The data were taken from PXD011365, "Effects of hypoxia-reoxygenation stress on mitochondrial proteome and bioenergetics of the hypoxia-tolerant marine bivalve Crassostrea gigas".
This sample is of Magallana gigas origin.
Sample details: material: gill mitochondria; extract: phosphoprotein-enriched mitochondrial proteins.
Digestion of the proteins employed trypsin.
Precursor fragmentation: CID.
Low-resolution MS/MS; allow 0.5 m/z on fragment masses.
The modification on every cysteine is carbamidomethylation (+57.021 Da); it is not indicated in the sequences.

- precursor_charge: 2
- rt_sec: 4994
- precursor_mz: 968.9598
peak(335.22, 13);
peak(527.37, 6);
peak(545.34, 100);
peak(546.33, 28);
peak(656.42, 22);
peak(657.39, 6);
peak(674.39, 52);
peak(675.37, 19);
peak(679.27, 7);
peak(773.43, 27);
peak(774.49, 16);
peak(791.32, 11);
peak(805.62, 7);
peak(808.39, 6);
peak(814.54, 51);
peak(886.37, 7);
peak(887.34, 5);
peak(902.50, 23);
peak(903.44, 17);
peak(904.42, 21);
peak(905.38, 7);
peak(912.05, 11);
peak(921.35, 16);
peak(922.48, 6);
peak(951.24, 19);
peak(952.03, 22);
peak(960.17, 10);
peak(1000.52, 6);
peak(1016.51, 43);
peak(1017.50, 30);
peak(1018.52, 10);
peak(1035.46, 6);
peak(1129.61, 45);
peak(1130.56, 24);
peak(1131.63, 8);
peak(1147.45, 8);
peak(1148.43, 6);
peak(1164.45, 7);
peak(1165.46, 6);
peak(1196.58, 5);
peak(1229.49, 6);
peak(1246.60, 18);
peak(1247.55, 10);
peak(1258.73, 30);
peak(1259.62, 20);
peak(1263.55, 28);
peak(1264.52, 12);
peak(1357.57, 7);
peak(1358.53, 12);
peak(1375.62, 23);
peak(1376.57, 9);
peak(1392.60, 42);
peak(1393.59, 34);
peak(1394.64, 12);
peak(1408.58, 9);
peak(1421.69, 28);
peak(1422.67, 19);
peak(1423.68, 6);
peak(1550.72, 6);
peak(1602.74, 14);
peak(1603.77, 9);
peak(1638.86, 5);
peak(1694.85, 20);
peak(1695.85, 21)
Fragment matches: y3 = 335.22, y5-H2O = 527.37, y5 = 545.34, y5 M+1 = 546.33, y6-H2O = 656.42, y6 = 674.39, y6 M+1 = 675.37, b6 = 679.27, y7 = 773.43, y7 M+1 = 774.49, b7-NH3 = 791.32, b7 = 808.39, y8 = 902.50, y8 M+1 = 903.44, b8-NH3 = 904.42, b8-NH3 M+1 = 905.38, y16^2+ = 912.05, b8 = 921.35, b8 M+1 = 922.48, prec-H2O^2+ = 960.17, y9 = 1016.51, y9 M+1 = 1017.50, b9 = 1035.46, y10 = 1129.61, y10 M+1 = 1130.56, b10-NH3 = 1147.45, b10-NH3 M+1 = 1148.43, b10 = 1164.45, b10 M+1 = 1165.46, b11-NH3 = 1246.60, b11-NH3 M+1 = 1247.55, y11 = 1258.73, y11 M+1 = 1259.62, b11 = 1263.55, b11 M+1 = 1264.52, b12-NH3 = 1375.62, b12-NH3 M+1 = 1376.57, b12 = 1392.60, b12 M+1 = 1393.59, y12 = 1421.69, y12 M+1 = 1422.67, y13 = 1550.72, b14 = 1602.74, b14 M+1 = 1603.77, y15 = 1694.85, y15 M+1 = 1695.85
Candidates:
1. NQGSEYELNEVEPLSTK, near certain, 99%
Mods: none
Molecular formula: C82H129N21O33
Precursor mass error: -0.6 ppm
Protein: Neurogenic locus Notch protein (CGI_10004834, K1S0U1)
Residues: 914-930